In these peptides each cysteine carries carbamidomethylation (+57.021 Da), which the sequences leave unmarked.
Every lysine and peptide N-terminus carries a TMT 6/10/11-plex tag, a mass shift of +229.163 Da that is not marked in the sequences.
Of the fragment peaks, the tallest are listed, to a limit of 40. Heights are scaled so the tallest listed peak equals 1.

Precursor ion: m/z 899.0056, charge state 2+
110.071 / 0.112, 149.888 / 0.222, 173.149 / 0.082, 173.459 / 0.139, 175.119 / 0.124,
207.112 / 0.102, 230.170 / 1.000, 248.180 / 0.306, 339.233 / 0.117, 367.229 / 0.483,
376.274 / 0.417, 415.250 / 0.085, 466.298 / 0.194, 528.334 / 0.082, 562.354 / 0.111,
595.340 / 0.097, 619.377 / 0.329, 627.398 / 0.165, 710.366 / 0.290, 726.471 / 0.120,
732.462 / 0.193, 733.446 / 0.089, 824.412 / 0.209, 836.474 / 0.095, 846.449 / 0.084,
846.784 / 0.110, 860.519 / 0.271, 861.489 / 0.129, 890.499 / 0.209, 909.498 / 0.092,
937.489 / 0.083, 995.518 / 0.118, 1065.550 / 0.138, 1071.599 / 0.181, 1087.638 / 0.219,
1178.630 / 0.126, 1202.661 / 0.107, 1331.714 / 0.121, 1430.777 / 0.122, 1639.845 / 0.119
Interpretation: HVEDNLGALGWK, probability 0.99
Modified residues: only the fixed ones | Monoisotopic mass: 1795.9987 Da | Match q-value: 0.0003 | Order not fixed by the main ion series: G7-A8
Marked peaks:
ion	m/z
y1	376.274
y2	562.354
y3	619.377
y4	732.462
y6	860.519
y8	1087.638
y9	1202.661
y10	1331.714
y11	1430.777
b1	367.229
b2	466.298
b3	595.340
b4	710.366
b5	824.412
b6	937.489
b8	1065.550
b9	1178.630
a1	339.233
a6	909.498
prec-NH3^2+	890.499
immonium H	110.071
cleaved tag	230.170

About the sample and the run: Sampled organism(s): Arabidopsis thaliana. Sample details: material: seedling. The proteins had been digested by trypsin. The measurements used Q Exactive as the mass spectrometer and HCD for fragmentation.